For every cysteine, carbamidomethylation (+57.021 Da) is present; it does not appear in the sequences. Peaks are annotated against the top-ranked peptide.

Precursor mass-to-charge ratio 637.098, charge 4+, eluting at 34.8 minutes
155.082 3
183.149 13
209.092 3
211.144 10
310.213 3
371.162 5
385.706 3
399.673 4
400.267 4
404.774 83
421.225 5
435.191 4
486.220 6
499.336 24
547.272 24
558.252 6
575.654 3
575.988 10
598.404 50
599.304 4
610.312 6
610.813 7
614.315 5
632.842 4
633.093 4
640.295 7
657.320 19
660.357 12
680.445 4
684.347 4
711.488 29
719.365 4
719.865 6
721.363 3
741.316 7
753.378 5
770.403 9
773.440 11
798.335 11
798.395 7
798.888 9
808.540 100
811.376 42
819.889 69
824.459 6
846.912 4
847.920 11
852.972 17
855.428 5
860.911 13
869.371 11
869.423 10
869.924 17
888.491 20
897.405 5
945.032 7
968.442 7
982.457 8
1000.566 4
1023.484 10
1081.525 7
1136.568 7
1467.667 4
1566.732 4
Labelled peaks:
400.267: y3 +RPK
499.336: y4 +V
598.404: y5 +V
711.488: y6 +L
808.540: y7 +P
404.774: y7 2+
824.459: y14 2+
852.972: y15 2+ +G
888.491: y16 2+ +A
945.032: y17 2+ +I
558.252: b5
657.320: b6 +V
770.403: b7 +I
385.706: b7 2+
421.225: b8 2+ +A
819.889: b15 2+
869.423: b16 2+ +V
640.295: b6-NH3
753.378: b7-NH3
811.376: b15-NH3 2+
860.911: b16-NH3 2+
632.842: precursor-NH3 4+
155.082: int. GP
183.149: int. PL-CO
211.144: int. PL
310.213: int. VPL
741.316: int. PEREND
633.093: precursor-NH3 4+ isotope
869.924: b16 2+ isotope
Ranking: {"[Carbamyl]-KAGEEVIAGPERENDVPLVVRPK": "75%", "something unlisted": "25%"}
Neutral mass: 2544.363 Da

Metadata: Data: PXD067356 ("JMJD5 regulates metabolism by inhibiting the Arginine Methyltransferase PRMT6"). Species listed for the study: Homo sapiens and Mus musculus. Recorded for this sample: genotype: JMJD5 catalytically dead mutant. Proteolytic enzyme: trypsin. Tandem mass spectra were obtained on Orbitrap Fusion Lumos by means of HCD fragmentation.